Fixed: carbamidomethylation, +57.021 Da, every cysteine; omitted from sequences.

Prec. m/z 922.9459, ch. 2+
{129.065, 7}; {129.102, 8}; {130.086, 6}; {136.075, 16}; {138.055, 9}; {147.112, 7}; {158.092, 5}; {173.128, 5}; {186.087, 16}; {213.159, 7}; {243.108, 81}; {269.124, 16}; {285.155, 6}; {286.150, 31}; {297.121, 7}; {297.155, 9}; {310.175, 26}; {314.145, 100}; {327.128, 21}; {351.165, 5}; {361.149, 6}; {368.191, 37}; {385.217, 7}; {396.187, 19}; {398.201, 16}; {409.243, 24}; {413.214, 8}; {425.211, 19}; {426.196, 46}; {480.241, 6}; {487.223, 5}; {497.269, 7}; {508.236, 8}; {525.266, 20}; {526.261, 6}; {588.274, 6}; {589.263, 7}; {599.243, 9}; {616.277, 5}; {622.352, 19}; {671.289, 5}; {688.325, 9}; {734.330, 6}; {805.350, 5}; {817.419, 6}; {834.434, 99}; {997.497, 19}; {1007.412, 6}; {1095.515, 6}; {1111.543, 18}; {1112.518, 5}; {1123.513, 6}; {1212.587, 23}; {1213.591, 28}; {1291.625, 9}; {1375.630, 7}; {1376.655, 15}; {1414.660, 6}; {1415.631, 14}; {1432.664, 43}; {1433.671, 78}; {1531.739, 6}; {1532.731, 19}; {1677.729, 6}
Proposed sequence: GANAVGYTNYPDNVVYK
Probability: 0.99
PTMs: none | Elemental formula: C83H121N21O27 | Calculated monoisotopic mass: 1843.8741 Da | Precursor error: +1.7 ppm | Matched intensity: 67% | Bonds covered: 13 of 16 | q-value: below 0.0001 | Protein: pyruvate carboxylase (MEDL_25754, A0A8S3RTJ0) | Residues: 690-706 | Organism: Mytilus edulis | Order taken from the database: G1-A2, P11-D12, N13-V14
Peak identities: b(2) at 129.065 | y(1)-H2O at 129.102 | y(1)-NH3 at 130.086 | imm(Y) at 136.075 | y(1) at 147.112 | int(AN-CO) at 158.092 | int(AN) at 186.087 | b(3) at 243.108 | int(NAV) at 285.155 | a(4) at 286.150 | b(4)-NH3 at 297.121 | y(2) at 310.175 | b(4) at 314.145 | int(PDN) at 327.128 | a(5) at 385.217 | b(5)-NH3 at 396.187 | y(3) at 409.243 | b(5) at 413.214 | int(PDNV) at 426.196 | int(PDNVV) at 525.266 | y(5) at 622.352 | y(11)(2+) at 688.325 | y(7) at 834.434 | y(8) at 997.497 | y(9) at 1111.543 | y(10) at 1212.587 | y(10) M+1 at 1213.591 | y(12)-H2O at 1414.660 | y(12)-NH3 at 1415.631 | y(12) at 1432.664 | y(13) at 1531.739

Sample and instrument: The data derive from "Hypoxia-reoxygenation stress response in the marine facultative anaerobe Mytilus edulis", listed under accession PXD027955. Sample origin: Mytilus edulis. Sample conditions: material: digestive gland mitochondria; extract: phosphoprotein enrichment; treatment: hypoxia-reoxygenation (10 min anoxia, 15 min reoxygenation). The peptides result from digestion with trypsin. Data acquired on Q Exactive.